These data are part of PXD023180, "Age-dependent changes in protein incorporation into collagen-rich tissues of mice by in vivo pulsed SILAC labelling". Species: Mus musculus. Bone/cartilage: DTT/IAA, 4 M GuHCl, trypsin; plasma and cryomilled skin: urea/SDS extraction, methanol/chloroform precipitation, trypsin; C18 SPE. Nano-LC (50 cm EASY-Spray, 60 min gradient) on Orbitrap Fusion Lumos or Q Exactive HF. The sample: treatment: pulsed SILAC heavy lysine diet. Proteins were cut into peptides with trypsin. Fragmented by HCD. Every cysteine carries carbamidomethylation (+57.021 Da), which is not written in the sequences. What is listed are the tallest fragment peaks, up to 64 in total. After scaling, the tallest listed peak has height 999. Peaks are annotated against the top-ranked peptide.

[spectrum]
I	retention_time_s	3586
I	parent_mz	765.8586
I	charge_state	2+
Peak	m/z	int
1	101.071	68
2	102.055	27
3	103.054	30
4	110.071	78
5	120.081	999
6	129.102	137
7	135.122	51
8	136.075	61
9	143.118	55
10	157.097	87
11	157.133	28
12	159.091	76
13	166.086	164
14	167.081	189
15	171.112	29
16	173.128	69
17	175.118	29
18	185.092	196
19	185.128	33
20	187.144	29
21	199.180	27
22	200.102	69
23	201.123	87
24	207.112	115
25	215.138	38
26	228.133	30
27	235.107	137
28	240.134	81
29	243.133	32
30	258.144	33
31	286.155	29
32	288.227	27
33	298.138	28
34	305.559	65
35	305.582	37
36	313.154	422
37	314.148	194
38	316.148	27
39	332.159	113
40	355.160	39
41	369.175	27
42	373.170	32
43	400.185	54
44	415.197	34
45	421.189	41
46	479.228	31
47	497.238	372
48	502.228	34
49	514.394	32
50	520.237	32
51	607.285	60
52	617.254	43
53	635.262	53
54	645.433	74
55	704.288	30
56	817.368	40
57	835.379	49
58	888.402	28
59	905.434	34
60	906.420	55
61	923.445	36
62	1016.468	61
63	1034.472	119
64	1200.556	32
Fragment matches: y(1) +F = 166.09, y(2) +F = 313.15, y(3) +S = 400.19, y(4) +P = 497.24, b(2) +EK = 258.14, b(3) +D = 373.17, b(4) +F = 520.24, b(5) +D = 635.26, b(7) +SL = 835.38, b(8) +A = 906.42, b(9) +Q = 1034.47, y(4)-H2O = 479.23, y(5)-H2O = 607.29, b(2)-H2O = 240.13, b(3)-H2O = 355.16, b(4)-H2O = 502.23, b(5)-H2O = 617.25, b(6)-H2O = 704.29, b(7)-H2O = 817.37, b(8)-H2O = 888.40, b(9)-H2O = 1016.47, b(11)-H2O = 1200.56, a(1) = 102.06, int. PS-CO = 157.10, int. LA-CO = 157.13, int. PS-H2O = 167.08, int. SL-CO = 173.13, int. PS = 185.09, int. LA = 185.13, int. AQ = 200.10, int. SL = 201.12, int. SF-CO = 207.11, int. SF = 235.11, int. DSL-H2O = 298.14, int. PSF-H2O = 314.15, int. DSL = 316.15, int. PSF = 332.16, Imm-Q = 101.07, Imm-F = 120.08
Ranking:
- EKDFDSLAQPSFF | confident
Chemical formula: C71H99N15O23
Theoretical neutral mass: 1529.7038 Da
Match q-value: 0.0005
Measured neutral mass: 1529.703 Da